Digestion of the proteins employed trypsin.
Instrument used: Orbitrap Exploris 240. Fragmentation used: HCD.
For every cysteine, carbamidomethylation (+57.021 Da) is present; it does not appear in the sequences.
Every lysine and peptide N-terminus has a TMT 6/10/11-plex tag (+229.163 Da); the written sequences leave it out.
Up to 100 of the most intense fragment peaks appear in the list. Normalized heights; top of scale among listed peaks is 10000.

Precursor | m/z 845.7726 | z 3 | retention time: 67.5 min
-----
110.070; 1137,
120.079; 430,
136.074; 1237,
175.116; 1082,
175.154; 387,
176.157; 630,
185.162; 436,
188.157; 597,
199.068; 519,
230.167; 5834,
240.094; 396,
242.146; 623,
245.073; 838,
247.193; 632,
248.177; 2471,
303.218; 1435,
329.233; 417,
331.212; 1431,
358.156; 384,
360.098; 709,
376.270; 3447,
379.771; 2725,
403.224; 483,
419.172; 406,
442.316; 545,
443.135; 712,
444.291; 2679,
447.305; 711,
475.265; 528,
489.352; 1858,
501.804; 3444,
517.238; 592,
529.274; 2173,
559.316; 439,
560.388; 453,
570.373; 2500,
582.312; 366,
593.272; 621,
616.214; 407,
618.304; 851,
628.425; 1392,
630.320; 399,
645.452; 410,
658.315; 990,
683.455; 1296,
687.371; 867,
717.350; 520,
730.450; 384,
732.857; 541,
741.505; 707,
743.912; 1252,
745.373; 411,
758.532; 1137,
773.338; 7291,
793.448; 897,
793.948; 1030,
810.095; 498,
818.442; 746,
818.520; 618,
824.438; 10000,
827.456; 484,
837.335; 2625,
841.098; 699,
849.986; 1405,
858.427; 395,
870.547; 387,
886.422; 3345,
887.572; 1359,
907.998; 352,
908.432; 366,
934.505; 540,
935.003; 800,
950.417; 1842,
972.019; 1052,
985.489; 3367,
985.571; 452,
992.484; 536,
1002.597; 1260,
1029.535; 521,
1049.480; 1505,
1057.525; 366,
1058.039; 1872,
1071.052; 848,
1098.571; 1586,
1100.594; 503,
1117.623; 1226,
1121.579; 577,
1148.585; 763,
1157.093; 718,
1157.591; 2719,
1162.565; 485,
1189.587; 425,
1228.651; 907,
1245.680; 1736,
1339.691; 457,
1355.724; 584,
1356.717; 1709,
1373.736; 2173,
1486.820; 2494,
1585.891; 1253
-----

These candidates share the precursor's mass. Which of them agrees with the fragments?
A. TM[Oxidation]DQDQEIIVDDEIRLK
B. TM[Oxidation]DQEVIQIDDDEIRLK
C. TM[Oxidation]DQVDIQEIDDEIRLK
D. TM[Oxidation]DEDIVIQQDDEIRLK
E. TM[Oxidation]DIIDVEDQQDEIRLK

TM[Oxidation]DEDIVIQQDDEIRLK, choice D. The matched b and y ions number 16 for A, 17 for B, 16 for C, 26 for D and 16 for E.

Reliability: secure
Peak labels: 230.167: tag ion; 303.218: a1; 331.212: b1; 358.156: int(EDI); 360.098: int(DED); 376.270: y1; 379.771: y4 2+; 444.291: y5 2+; 489.352: y2; 501.804: y6 2+; 529.274: b3-CH4SO; 559.316: y7 2+; 593.272: b3; 628.425: y3-NH3; 645.452: y3; 658.315: b4-CH4SO; 687.371: y9 2+; 741.505: y4-NH3; 743.912: y10 2+; 758.532: y4; 773.338: b5-CH4SO; 793.448: y11 2+; 793.948: y11 2+ M+1; 824.438: prec-CH4SO 3+; 837.335: b5; 849.986: y12 2+; 870.547: y5-NH3; 886.422: b6-CH4SO; 887.572: y5; 950.417: b6; 972.019: y14 2+; 985.489: b7-CH4SO; 985.571: y6-NH3; 1002.597: y6; 1029.535: y15 2+; 1049.480: b7; 1098.571: b8-CH4SO; 1100.594: y7-NH3; 1117.623: y7; 1162.565: b8; 1228.651: y8-NH3; 1245.680: y8; 1355.724: y9-H2O; 1356.717: y9-NH3; 1373.736: y9; 1486.820: y10; 1585.891: y11